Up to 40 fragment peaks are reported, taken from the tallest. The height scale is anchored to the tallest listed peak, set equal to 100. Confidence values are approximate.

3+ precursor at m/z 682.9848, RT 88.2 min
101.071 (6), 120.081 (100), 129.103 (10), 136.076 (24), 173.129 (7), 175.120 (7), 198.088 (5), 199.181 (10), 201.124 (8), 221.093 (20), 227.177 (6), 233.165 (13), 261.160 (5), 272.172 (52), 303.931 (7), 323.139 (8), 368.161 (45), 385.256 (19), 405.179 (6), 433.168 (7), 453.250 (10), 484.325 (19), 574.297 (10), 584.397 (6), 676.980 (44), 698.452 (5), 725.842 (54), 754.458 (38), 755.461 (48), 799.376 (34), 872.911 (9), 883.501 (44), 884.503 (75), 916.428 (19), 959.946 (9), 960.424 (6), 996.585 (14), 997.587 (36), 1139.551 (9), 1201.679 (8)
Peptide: QSSFFGMDRPSQLRDEF (confidence 90%)
PTMs: none | Molecular formula: C89H131N25O29S | Theoretical neutral mass: 2045.9265 Da | Mass error: +3.0 ppm | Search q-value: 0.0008 | Precursor neutral mass: 2045.933 Da | Residues whose order the peaks leave open: G6-D8, R9-F17
Peak labels: 120.08 [F immonium], 725.84 [y12 2+], 676.98 [parent-H2O 3+], 799.38 [y13 2+], 916.43 [y15 2+], 574.30 [y9 2+], 872.91 [y14 2+], 959.95 [y16 2+], 433.17 [b4-NH3], 101.07 [a1], 198.09 [b2-H2O]
Apparently also in the isolation window: YGFIEGNVVIPR (2+), giving 175.12 [y1], 221.09 [b2], 272.17 [y2], 368.16 [b3], 385.26 [y3], 484.33 [y4], 754.46 [y7], 883.50 [y8], 996.59 [y9]

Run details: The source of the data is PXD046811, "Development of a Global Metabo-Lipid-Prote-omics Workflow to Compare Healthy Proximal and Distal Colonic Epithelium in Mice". The sample was sourced from Mus musculus. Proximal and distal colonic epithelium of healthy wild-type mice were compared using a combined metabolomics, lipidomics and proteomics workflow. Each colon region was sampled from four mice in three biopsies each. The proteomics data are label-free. Protein digestion was performed with trypsin. How were the spectra acquired? On Q Exactive HF-X, using HCD.